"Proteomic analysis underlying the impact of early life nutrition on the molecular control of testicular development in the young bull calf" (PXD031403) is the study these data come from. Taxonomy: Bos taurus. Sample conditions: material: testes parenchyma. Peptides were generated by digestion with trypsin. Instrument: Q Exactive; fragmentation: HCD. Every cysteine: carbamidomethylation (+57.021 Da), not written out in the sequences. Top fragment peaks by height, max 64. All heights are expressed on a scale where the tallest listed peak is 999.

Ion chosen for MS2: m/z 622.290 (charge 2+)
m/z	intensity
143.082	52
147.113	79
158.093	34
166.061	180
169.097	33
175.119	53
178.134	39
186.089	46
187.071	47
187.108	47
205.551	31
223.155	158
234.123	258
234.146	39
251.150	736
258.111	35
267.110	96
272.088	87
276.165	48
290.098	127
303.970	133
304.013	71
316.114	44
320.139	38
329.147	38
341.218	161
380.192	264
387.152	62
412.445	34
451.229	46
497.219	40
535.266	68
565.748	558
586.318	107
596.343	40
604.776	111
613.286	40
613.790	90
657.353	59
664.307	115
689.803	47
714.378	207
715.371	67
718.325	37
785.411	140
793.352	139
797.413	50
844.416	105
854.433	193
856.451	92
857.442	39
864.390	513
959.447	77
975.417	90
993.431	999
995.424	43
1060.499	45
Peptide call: LHEAEEMQTR
Est. probability: 99%
Elemental formula: C50H82N16O19S; Backbone bonds with an ion: 8 of 9; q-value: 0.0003; Species: Bos taurus; Order taken from the database: M7-Q8
Assigned peaks: 993.431 (y8), 251.150 (b2), 565.748 (y9 2+), 864.390 (y7), 380.192 (b3), 223.155 (a2), 793.352 (y6), 664.307 (y5), 267.110 (internal HE), 975.417 (y8-H2O), 535.266 (y4), 175.119 (y1), 276.165 (y2), 451.229 (b4), 497.219 (y8 2+), 613.286 (precursor-H2O 2+), 158.093 (y1-NH3)
Likely co-fragmented peptide: SSDVGGGSPGTPPK, 2+, precursor 621.80. Ions: 147.113 (y1), 290.098 (b3), 341.218 (y3), 596.343 (y6), 797.413 (y9), 854.433 (y10)